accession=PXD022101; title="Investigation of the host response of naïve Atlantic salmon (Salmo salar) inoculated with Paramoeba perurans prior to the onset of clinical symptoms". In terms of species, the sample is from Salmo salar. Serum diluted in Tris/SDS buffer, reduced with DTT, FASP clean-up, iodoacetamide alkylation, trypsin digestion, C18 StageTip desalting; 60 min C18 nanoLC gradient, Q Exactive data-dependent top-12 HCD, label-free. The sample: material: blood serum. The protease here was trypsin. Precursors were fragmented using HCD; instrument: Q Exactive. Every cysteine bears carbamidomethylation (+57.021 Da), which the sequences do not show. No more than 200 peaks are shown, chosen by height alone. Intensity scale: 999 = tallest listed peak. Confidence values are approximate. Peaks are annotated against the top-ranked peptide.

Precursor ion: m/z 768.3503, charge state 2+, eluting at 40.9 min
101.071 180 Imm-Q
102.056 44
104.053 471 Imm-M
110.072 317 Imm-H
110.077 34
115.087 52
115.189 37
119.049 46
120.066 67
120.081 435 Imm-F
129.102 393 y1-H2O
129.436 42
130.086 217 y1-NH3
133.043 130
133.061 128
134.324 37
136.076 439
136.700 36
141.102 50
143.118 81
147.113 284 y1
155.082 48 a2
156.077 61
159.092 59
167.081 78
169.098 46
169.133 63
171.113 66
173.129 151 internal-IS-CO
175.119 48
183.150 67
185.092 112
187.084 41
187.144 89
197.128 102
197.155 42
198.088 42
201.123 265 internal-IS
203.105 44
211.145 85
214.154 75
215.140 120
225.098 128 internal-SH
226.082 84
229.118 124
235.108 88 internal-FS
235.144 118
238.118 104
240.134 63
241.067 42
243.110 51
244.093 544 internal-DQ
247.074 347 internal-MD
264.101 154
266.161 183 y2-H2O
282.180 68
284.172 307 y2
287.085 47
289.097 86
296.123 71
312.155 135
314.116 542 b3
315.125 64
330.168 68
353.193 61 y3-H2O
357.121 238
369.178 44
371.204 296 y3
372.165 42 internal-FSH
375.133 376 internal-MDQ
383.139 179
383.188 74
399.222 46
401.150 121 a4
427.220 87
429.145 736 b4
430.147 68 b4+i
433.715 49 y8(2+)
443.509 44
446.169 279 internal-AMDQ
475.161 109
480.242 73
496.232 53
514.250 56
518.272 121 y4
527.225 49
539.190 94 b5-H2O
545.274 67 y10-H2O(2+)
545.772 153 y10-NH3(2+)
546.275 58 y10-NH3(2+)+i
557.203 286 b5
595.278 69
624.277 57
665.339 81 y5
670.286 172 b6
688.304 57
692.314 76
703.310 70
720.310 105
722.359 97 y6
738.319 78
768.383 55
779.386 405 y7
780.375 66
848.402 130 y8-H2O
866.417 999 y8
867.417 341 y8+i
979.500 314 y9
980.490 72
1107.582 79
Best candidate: (-17.03)-QAMDQISGGFFSHK
Estimated confidence: secure
Runners-up: none found
Modified residues: cyclisation to pyroglutamate on the N-terminus | Formula: C68H98N18O21S | Theoretical neutral mass: 1534.6875 Da | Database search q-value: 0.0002 | Protein match: Alpha-1,4 glucan phosphorylase (pygma, B5DG55) | Position in protein: 742-755 | Neutral mass: 1534.686 Da